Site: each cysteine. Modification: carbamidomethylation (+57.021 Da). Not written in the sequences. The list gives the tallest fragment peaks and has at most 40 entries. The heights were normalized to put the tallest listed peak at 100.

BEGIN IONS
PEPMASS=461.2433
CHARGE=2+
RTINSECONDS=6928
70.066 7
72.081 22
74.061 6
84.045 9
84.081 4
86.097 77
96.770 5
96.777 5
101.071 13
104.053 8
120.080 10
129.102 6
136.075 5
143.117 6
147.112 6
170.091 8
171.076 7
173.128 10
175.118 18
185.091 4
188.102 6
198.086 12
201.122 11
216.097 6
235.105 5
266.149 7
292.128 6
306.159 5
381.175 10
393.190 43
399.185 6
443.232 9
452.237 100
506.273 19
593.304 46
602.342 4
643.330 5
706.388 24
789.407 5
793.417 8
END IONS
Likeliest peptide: QSLSISMR - almost certain, 99%
Modified residues: none | Theoretical neutral mass: 920.4750 Da | Share of listed intensity explained: 74% | Bond coverage: 7 of 7 | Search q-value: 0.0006 | Measured neutral mass: 920.472 Da | Order taken from the database: none
Fragment ions:
imm. Q-NH3: 84.05
imm. L/I: 86.10
a1+: 101.07
imm. M: 104.05
int(SL-CO): 173.13
y1+: 175.12
a2+: 188.10
b2-H2O+: 198.09
int(SL): 201.12
b2+: 216.10
y2+: 306.16
y3+: 393.19
b4-NH3+: 399.19
prec-H2O++: 452.24
y4+: 506.27
y5+: 593.30
y6+: 706.39
y7+: 793.42

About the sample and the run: Digestion was done with trypsin. MS2 spectra: HCD, acquired on Q Exactive.